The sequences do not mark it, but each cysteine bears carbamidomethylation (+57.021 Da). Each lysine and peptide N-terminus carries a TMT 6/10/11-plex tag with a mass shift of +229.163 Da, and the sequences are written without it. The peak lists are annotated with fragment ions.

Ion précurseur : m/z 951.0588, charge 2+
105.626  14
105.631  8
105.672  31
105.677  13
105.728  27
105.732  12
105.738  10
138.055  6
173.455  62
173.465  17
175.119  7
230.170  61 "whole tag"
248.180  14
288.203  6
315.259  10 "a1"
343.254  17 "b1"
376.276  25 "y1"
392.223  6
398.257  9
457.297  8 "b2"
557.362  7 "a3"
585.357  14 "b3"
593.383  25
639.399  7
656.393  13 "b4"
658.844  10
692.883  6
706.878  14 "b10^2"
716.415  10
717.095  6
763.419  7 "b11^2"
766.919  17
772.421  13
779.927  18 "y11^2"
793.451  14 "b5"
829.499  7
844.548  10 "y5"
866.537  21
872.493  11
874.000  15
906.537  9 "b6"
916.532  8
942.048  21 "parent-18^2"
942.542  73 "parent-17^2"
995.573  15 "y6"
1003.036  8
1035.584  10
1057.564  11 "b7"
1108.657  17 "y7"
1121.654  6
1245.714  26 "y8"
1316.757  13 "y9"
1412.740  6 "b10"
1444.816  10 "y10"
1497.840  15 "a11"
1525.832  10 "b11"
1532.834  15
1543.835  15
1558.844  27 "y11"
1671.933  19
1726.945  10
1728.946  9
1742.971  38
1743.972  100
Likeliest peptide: LNQAHLEVQQLK, carrying a sodium ion in place of a proton (+21.982 Da) at an undetermined site (confidence 90%)
Source protein: Outer dense fiber protein 2 (ODF2, Q5BJF6); Organism: Homo sapiens

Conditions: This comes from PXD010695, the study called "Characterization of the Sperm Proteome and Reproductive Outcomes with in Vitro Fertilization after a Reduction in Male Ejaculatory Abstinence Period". The sample was obtained from Homo sapiens. Proteins were subjected to digestion with trypsin. The spectra come from Orbitrap Fusion, and fragmentation was by HCD.